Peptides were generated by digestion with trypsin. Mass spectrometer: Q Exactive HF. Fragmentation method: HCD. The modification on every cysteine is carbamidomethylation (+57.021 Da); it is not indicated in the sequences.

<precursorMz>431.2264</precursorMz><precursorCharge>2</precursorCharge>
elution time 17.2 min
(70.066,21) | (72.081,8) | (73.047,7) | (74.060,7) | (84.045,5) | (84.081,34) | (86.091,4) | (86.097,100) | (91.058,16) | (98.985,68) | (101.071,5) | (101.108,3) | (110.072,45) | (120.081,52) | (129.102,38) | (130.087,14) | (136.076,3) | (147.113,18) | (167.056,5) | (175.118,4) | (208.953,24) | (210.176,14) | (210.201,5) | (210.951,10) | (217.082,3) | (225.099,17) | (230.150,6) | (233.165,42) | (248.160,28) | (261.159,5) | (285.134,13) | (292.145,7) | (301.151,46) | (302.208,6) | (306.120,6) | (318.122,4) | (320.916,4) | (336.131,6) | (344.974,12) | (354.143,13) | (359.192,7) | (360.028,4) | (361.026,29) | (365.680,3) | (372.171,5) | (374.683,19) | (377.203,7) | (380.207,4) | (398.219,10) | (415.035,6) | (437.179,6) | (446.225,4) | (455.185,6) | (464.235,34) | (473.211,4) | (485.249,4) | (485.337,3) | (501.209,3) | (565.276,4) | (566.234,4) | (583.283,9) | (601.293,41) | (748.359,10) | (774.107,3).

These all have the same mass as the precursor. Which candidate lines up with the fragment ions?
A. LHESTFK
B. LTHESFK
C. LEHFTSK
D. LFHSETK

Final answer: D, LFHSETK.

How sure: 99%
Fragment assignments: imm(L/I) (86.10); imm(F) (120.08); y5^2 (301.15); imm(H) (110.07); a2 (233.17); y5 (601.29); y1-18 (129.10); y4 (464.24); imm(K-17) (84.08); y2 (248.16); y6^2 (374.68); y1 (147.11); HS internal (225.10); y1-17 (130.09); FH internal (285.13); HSE internal (354.14); y6 (748.36); b3 (398.22); y5-18 (583.28); y5-18^2 (292.15); y3-18 (359.19); imm(T) (74.06); y3 (377.20); HSET internal (455.19); y2-18 (230.15); HSE-18 internal (336.13); b2 (261.16); imm(E-18) (84.05); y4-18 (446.23); b3-18 (380.21); b4 (485.25); imm(K) (101.11); SE internal (217.08); FHSE internal (501.21); y6-18^2 (365.68)